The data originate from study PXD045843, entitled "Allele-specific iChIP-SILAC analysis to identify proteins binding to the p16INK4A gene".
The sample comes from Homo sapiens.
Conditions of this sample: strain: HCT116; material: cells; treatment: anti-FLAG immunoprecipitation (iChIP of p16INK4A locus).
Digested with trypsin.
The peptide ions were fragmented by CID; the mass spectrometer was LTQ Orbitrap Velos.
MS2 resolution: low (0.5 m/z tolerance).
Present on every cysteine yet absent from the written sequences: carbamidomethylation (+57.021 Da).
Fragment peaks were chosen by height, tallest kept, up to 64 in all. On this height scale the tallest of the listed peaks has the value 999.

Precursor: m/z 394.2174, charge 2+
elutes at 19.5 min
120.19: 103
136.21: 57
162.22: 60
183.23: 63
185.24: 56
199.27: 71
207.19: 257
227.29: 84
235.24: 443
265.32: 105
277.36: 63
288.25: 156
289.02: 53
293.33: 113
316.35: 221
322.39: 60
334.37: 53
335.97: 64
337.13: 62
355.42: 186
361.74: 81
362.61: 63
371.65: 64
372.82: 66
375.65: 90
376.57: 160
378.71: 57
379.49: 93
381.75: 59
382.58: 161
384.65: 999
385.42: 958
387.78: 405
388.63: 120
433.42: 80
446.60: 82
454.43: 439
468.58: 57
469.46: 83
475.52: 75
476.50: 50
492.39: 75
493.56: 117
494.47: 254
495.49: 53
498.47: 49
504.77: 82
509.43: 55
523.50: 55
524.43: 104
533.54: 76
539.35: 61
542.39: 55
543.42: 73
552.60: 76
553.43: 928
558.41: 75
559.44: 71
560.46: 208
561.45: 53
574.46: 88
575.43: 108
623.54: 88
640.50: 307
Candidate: FSVVSDK(+6), probability 90%
PTMs: a heavy SILAC label on K7
Formula: C29[13C]6H56N8O12
Calculated monoisotopic mass: 786.4219 Da
Error: -2.1 ppm
Share of listed intensity explained: 31%
Bonds covered: 4 of 6
Taxon: Homo sapiens
Neutral mass: 786.420 Da
Order not fixed by the main ion series: S5-K7
Matched peaks: 136.21 y1-NH3, 207.19 a2, 235.24 b2, 316.35 b3-H2O, 334.37 b3, 355.42 y3, 433.42 b4, 454.43 y4, 492.39 a5, 553.43 y5, 640.50 y6